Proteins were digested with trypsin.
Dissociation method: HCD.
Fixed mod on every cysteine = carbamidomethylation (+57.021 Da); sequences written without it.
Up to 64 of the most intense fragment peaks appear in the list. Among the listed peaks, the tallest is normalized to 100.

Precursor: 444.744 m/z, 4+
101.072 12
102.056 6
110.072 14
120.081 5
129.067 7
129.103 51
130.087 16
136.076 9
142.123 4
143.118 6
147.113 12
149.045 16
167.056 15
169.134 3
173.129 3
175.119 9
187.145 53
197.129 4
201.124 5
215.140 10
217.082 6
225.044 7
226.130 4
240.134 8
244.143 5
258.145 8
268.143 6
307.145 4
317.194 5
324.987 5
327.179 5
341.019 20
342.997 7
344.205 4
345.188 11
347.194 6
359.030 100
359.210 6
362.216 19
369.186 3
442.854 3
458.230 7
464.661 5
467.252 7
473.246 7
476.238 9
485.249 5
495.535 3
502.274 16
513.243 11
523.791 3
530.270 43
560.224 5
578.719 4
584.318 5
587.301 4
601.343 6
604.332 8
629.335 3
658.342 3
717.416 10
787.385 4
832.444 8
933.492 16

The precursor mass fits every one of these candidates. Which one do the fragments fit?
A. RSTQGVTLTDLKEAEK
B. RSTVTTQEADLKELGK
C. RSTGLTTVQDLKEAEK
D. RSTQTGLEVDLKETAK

Choice A (RSTQGVTLTDLKEAEK). Tally of matched b and y ions: 15 for A, 3 for B, 10 for C and 4 for D.

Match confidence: near certain, 99%
Annotation:
147.113 y1
347.194 y3
476.238 y4
604.332 y5
717.416 y6
359.210 y6²⁺
832.444 y7
933.492 y8
467.252 y8²⁺
523.791 y9²⁺
244.143 b2
345.188 b3
473.246 b4
530.270 b5
629.335 b6
129.103 y1-H2O
130.087 y1-NH3
258.145 y2-H2O
458.230 y4-H2O
587.301 y5-NH3
226.130 b2-H2O
327.179 b3-H2O
513.243 b5-NH3
317.194 a3
502.274 a5
601.343 a6
101.072 immonium Q
102.056 immonium E